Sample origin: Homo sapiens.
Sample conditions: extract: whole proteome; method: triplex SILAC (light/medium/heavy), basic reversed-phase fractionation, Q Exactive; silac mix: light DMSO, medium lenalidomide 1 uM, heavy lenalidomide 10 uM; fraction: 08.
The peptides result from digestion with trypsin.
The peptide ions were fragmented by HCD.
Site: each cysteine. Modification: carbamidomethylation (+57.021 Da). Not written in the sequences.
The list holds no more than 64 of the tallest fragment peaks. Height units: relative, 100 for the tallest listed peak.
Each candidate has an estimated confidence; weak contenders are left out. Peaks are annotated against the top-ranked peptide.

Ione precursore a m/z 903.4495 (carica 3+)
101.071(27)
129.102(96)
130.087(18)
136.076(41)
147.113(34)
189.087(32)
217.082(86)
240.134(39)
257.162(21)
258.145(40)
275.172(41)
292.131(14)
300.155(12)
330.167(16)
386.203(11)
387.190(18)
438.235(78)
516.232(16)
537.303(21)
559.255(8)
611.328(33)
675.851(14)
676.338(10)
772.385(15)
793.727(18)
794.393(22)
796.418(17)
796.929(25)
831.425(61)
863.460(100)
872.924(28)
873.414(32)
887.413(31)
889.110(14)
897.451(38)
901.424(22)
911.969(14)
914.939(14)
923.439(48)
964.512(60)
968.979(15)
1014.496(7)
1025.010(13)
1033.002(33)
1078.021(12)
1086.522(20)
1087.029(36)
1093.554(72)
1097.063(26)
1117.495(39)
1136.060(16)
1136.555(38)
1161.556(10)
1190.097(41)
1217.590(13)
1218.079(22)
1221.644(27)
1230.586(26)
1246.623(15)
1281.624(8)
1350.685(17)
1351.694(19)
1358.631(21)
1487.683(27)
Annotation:
147.113 → y1 +K
275.172 → y2 +Q
438.235 → y3 +Y
537.303 → y4 +V
863.460 → y7 +PTQ
964.512 → y8 +T
1093.554 → y9 +E
1221.644 → y10 +K
611.328 → y10++
1350.685 → y11 +E
675.851 → y11++
796.418 → y13++ +LQ
968.979 → y16++ +DTE
1033.002 → y17++ +Q
1097.063 → y18++ +K
1190.097 → y20++ +GE
793.727 → y20+++
1246.623 → y21++ +I
831.425 → y21+++
217.082 → b2 +SE
330.167 → b3 +I
387.190 → b4 +G
516.232 → b5 +E
772.385 → b7 +KQ
887.413 → b8 +D
1117.495 → b10 +TE
559.255 → b10++
1230.586 → b11 +L
1358.631 → b12 +Q
1487.683 → b13 +E
872.924 → b15++ +KE
923.439 → b16++ +T
1086.522 → b19++ +PTQ
1136.060 → b20++ +V
1217.590 → b21++ +Y
1281.624 → b22++ +Q
129.102 → y1-H2O
130.087 → y1-NH3
257.162 → y2-H2O
258.145 → y2-NH3
914.939 → b16-NH3++
1078.021 → b19-NH3++
189.087 → a2
897.451 → prec-H2O+++
292.131 → YQ internal
300.155 → EIG internal
386.203 → EKQ internal
101.071 → Q immonium
136.076 → Y immonium
1087.029 → b19++ isotope
1136.555 → b20++ isotope
1351.694 → y11 isotope
Putative peptide: SEIGEKQDTELQEKETPTQVYQK
ID confidence: 99%
Modified residues: none
Molecular formula: C115H186N30O45
Bond coverage: 18 of 22
Protein match: Centrosomal protein of 170 kDa (CEP170, Q5SW79)
Position in protein: 667-689
Species: Homo sapiens